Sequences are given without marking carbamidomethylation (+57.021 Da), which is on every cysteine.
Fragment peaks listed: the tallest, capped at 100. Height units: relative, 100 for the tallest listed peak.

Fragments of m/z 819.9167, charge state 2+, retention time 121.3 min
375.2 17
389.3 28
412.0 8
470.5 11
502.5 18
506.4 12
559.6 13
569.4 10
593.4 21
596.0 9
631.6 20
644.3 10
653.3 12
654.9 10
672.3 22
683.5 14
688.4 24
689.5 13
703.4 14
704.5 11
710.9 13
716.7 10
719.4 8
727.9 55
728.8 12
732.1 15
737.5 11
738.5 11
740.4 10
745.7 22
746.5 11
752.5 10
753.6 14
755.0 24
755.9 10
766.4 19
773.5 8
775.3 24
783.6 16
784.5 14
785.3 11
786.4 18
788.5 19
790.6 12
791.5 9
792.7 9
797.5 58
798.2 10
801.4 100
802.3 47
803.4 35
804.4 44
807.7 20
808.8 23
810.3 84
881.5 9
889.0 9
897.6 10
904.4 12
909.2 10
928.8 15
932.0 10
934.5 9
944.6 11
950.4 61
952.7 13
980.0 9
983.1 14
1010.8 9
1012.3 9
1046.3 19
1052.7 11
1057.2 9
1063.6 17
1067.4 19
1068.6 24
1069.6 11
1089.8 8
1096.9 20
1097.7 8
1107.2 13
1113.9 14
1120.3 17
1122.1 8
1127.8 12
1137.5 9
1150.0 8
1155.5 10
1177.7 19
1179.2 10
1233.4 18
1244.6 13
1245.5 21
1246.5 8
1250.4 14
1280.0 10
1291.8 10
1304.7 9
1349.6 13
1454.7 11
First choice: AIYNNLFDWIVDR (99%)
PTMs: none; Calculated monoisotopic mass: 1637.8202 Da; Precursor error: -0.8 ppm; Share of listed intensity explained: 15%; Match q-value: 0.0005; Protein's organism: Saccharomyces cerevisiae; Measured neutral mass: 1637.819 Da; Stretches of unproven order: A1-I2, F7-D8, V11-R13
Fragment annotation: {"y3": 389.3, "y5": 688.4, "y5 M+1": 689.5, "y11^2": 727.9, "y6-17": 786.4, "y7": 950.4, "y8": 1063.6, "b9": 1137.5, "y9": 1177.7, "y10": 1291.8, "y11": 1454.7}

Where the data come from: Sample from Saccharomyces cerevisiae. The study seeks yeast proteins whose older copies are preferentially retained by mother cells at division, which may contribute to replicative aging. Virgin G1 cells were grown through one synchronized cycle while newly synthesized proteins were labelled with stable-isotope amino acids; mother and daughter cells were then separated and their proteomes analysed in three datasets, each fractionated. Conditions of this sample: run type: fraction series; material: mother cells; time: one synchronized cell cycle from virgin G1 cells; fraction: 4. Enzyme: trypsin. MS instrument: LTQ Orbitrap. Fragment masses are of low resolution, good to about 0.5 m/z.